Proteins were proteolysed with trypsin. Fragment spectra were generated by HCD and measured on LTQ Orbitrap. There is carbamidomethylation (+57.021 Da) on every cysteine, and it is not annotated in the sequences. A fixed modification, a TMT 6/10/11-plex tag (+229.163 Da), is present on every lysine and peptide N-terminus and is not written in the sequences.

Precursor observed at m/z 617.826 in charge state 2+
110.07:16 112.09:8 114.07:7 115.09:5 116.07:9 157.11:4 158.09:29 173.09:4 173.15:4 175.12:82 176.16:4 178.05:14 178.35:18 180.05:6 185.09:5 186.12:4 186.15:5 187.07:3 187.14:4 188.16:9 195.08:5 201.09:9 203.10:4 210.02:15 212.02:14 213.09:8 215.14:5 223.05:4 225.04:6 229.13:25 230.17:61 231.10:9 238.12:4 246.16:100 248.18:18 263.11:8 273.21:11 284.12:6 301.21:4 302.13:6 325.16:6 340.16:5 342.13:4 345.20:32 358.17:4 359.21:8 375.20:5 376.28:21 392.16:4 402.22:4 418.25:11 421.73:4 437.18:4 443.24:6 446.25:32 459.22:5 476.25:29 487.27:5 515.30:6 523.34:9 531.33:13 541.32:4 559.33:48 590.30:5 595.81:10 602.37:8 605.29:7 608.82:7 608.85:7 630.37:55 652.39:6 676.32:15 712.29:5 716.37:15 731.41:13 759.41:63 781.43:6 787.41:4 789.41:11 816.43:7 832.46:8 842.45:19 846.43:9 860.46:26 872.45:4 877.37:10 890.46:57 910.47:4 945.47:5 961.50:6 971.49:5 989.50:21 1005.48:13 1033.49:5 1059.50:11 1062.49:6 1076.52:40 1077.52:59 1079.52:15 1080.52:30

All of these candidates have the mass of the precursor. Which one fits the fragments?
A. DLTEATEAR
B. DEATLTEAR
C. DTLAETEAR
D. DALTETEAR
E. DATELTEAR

(C)

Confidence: almost certain
Ions assigned:
y1	175.12
y2	246.16
y3	375.20
y4	476.25
y5	605.29
y6	676.32
y7	789.41
y8	890.46
b1	345.20
b2	446.25
b3	559.33
b4	630.37
b5	759.41
b6	860.46
b7	989.50
y1-H2O	157.11
y1-NH3	158.09
y2-NH3	229.13
y3-NH3	358.17
y4-NH3	459.22
y8-H2O	872.45
b3-H2O	541.32
b6-H2O	842.45
b7-H2O	971.49
a2	418.25
a3	531.33
a4	602.37
a5	731.41
a6	832.46
a7	961.50
precursor-H2O++	608.82
int AE-CO	173.09
int TL-CO	187.14
int AE	201.09
int ET-CO	203.10
int ET-H2O	213.09
int TL	215.14
int ET	231.10
int AET-H2O	284.12
int AET	302.13
imm R-NH3	112.09
tag ion	230.17